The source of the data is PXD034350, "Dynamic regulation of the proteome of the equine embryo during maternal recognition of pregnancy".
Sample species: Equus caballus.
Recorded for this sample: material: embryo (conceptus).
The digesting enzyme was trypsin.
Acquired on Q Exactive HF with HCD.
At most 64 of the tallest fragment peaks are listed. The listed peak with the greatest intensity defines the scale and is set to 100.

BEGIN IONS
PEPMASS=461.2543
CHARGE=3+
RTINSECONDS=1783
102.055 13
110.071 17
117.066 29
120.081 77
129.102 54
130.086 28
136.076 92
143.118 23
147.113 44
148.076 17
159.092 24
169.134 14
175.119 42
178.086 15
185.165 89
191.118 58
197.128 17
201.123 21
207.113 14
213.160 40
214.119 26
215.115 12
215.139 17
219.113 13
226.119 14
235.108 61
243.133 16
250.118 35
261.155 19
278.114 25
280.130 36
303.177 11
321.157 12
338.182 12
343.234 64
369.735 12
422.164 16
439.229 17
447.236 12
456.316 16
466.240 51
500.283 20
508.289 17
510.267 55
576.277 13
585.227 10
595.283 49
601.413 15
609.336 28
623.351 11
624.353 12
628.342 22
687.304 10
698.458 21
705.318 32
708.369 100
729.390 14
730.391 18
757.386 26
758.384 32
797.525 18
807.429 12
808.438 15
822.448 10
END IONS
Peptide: [Carbamidomethyl]-SYNYVNKLPVK
Conf.: likely, 70%
Other possibilities: nothing close
Measured neutral mass: 1380.741 Da
Peak annotations: 117.066 -> a1+, 129.102 -> y1-H2O+, 130.086 -> y1-NH3+, 136.076 -> imm Y, 147.113 -> y1+, 280.130 -> a2+, 343.234 -> y3+, 422.164 -> b3+, 456.316 -> y4+, 585.227 -> b4+, 698.458 -> y6+, 797.525 -> y7+